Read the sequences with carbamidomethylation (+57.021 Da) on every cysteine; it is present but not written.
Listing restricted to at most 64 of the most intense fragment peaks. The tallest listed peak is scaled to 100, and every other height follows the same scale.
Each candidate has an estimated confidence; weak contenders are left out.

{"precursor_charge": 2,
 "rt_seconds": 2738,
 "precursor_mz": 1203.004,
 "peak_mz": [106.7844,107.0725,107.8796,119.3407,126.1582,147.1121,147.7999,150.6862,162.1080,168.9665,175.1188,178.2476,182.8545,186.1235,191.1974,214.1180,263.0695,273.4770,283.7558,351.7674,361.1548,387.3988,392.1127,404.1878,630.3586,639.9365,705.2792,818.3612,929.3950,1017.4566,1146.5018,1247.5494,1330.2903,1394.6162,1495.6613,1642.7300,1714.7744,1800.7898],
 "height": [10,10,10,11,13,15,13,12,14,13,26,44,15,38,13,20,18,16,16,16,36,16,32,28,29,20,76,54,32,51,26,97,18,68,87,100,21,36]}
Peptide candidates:
#1 NVM(ox)DESAFTFTEAQLGEDNDR: 90%
Mods: oxidation on M3
Monoisotopic mass: 2404.0125 Da
Intensity explained: 71%
Termini: one end was not made by the enzyme
What each peak is: y1 (175.1188), a2 (186.1235), b2 (214.1180), internal M(ox)D (263.0695), b3 (361.1548), internal M(ox)DE (392.1127), y3 (404.1878), y6 (705.2792), y7 (818.3612), y8-NH3 (929.3950), y9 (1017.4566), y10 (1146.5018), y11 (1247.5494), y12 (1394.6162), y13 (1495.6613), y14 (1642.7300), y16 (1800.7898)

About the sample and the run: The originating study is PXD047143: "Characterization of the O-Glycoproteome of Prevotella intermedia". The biological source of the sample is Prevotella intermedia ATCC 25611 = DSM 20706. Conditions of this sample: strain: ATCC 25611. enzyme=trypsin. Mass spectrometer: Orbitrap Fusion Lumos.